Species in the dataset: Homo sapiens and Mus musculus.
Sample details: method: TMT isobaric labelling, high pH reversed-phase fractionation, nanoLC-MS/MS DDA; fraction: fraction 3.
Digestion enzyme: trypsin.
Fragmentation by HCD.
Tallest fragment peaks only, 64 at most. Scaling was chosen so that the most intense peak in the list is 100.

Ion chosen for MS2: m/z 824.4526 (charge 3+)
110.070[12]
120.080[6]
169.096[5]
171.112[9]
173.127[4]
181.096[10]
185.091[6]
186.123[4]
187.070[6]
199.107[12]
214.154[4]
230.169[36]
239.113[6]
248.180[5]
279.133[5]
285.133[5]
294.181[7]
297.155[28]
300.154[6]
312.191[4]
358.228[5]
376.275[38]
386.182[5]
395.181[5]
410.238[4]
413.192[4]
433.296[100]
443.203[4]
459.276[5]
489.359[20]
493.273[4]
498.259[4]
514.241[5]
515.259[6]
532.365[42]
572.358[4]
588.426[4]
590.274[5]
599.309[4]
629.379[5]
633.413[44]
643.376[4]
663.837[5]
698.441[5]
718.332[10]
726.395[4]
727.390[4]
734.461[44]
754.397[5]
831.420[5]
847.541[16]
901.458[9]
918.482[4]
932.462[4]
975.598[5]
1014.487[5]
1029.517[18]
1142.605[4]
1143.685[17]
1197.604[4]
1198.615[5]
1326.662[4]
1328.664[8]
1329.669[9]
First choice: ADLPTLGFTHFQPAQLTTVGK[+229.1629]
ID confidence: almost certain, 99%
Elemental formula: C111[13C]4H180N27[15N]O32 | Matched intensity: 73% | Bonds covered: 11 of 20 | From protein: Adenylosuccinate lyase (Adsl, P54822) | Residues: 150-170 | Organism: Mus musculus | Order not fixed by the main ion series: A1-D2, P4-T5, L6-Q12, P13-A14
Labelled peaks: y2 (433.30) | y5 (734.46) | y4 (633.41) | y3 (532.37) | y1 (376.28) | cleaved tag (230.17) | internal-QPA (297.16) | y9 (1143.69) | y6 (847.54) | internal-PT (199.11) | immonium H (110.07) | internal-PT-H2O (181.10) | internal-LG (171.11) | b12 isotope (1329.67) | b12 (1328.66) | internal-LPT-H2O (294.18) | b2 (187.07) | internal-TH (239.11) | immonium F (120.08) | b3 (300.15) | y7 (975.60) | internal-FTH (386.18) | internal-PA (169.10) | internal-HF (285.13) | internal-THFQ (514.24) | b5 (498.26) | internal-HFQ (413.19) | internal-GFTH (443.20) | internal-LPT (312.19) | y9²⁺ (572.36) | internal-PAQL (410.24)